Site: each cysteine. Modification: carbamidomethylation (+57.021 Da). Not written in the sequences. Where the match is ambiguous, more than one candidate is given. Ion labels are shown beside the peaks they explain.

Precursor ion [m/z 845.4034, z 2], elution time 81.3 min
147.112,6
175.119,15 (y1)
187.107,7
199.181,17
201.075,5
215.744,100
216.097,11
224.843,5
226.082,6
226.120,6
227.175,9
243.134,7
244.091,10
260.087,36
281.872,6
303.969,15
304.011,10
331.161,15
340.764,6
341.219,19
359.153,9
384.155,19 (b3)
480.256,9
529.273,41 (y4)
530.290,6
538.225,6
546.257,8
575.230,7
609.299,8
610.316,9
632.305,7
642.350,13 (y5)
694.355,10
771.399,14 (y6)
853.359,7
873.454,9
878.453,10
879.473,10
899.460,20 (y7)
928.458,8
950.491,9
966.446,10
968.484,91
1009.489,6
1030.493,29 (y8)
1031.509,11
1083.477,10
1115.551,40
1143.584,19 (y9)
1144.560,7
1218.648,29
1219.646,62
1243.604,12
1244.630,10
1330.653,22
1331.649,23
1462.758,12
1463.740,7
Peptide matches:
- GYYYLMQELPQER | 0.99
Chemical formula: C77H112N18O23S
Precursor mass error: +3.2 ppm
Intensity explained: 18%
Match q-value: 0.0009
Protein: Long-chain specific acyl-CoA dehydrogenase, mitochondrial (ACADL, A0AAA9U0U6)
Protein positions: 283-295
Neutral mass: 1688.792 Da

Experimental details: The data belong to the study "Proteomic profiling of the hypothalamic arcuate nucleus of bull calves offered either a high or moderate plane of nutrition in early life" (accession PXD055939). The analysed material came from Bos taurus. The sample: material: hypothalamic arcuate nucleus. Protease used: trypsin. Instrument: Q Exactive HF; fragmentation: HCD.